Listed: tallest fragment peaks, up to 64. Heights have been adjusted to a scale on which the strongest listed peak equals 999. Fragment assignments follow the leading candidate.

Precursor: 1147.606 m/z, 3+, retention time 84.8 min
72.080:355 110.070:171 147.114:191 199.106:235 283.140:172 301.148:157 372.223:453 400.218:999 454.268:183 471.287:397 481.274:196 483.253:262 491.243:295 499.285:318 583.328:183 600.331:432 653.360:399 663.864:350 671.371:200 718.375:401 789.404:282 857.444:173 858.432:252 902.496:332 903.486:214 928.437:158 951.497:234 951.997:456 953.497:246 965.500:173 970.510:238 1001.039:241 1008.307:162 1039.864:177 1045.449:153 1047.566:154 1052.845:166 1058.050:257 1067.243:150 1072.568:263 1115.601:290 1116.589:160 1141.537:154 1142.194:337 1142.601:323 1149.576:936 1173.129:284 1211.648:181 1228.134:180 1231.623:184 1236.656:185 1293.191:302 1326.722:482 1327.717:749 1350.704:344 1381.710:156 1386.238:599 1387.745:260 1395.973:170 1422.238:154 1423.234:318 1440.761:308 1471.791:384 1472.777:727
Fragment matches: y1 = 147.114; y4 = 491.243; y6 = 718.375; y7 = 789.404; y8 = 902.496; y12 = 1326.722; y12 2+ = 663.864; y13 = 1440.761; y20 2+ = 1115.601; y27 2+ = 1471.791; b4 = 301.148; b5 = 400.218; b6 = 499.285; b7 = 600.331; b8 = 671.371; b10 = 857.444; b11 = 970.510; b13 = 1211.648; b19 2+ = 951.497; b20 2+ = 1001.039; b21 2+ = 1058.050; b4-H2O = 283.140; b6-H2O = 481.274; b8-H2O = 653.360; a5 = 372.223; a6 = 471.287; imm. V = 72.080; imm. H = 110.070; b19 2+ isotope = 951.997; y12 isotope = 1327.717
Proposed peptides:
- SGVGVVTAADIQLPHDVEIVNPDLVIANLTQDK | almost certain
PTMs: none | Intensity explained: 53% | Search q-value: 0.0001 | Organism: Methylotuvimicrobium alcaliphilum

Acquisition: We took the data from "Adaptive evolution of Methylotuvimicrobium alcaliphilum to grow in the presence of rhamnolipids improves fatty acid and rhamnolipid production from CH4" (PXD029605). This one is from Methylotuvimicrobium alcaliphilum 20Z. Proteolysis: trypsin. Acquired on 6550 iFunnel Q-TOF LC/MS.